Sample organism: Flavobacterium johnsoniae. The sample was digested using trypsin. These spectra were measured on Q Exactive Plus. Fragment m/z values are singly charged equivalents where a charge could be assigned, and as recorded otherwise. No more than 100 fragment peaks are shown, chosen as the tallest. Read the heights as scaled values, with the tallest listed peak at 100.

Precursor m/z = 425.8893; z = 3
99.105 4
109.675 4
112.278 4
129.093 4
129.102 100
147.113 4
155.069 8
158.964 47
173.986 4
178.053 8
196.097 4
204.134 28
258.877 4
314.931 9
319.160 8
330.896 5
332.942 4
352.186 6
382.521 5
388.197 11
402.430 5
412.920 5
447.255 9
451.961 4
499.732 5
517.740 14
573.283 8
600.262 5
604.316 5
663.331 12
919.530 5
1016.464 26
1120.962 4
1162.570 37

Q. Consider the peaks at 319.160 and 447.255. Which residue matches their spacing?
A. The observed gap, 128.095, agrees with the residue mass of lysine (K), 128.095.

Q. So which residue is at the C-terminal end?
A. Residue: lysine (K).

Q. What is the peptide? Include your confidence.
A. LKENQTDKDGK, probability 99%

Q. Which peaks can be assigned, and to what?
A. 129.102 is y1-H2O, 147.113 is y1, 204.134 is y2, 319.160 is y3, 388.197 is y10 3+, 447.255 is y4, 517.740 is y9 2+, 663.331 is y6, 1016.464 is y9-H2O, 1162.570 is y10